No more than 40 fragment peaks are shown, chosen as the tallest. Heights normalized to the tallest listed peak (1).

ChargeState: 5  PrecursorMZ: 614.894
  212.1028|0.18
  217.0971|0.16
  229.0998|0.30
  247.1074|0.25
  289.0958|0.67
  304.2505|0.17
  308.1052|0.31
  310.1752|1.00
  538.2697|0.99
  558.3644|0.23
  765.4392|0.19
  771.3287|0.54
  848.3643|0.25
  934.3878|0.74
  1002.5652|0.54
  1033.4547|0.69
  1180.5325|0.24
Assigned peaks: int(GPG) at 212.1028 | int(PM) at 229.0998 | int(C(+57.02)Q) at 289.0958 | int(FC(+57.02)) at 308.1052 | y2+ at 310.1752 | y4+ at 538.2697 | b7+ at 771.3287 | b8+ at 934.3878 | b9+ at 1033.4547 | b10+ at 1180.5325
Interpretation: NADDRQAYVFC(+57.02)QYGPGGNILRHPMYK - toss-up, 60%

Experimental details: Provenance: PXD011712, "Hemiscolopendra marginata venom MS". The sample originates from Hemiscolopendra marginata. Proteomic characterisation of whole venom from two individual centipedes (Hemiscolopendra marginata). Each venom was trypsin-digested, spiked with E. coli protein standards and run in technical triplicate for label-free quantification. Sample conditions: material: whole venom; treatment: spiked with E. coli protein standards. The digest was prepared with trypsin. The experiment used Q Exactive as its mass spectrometer.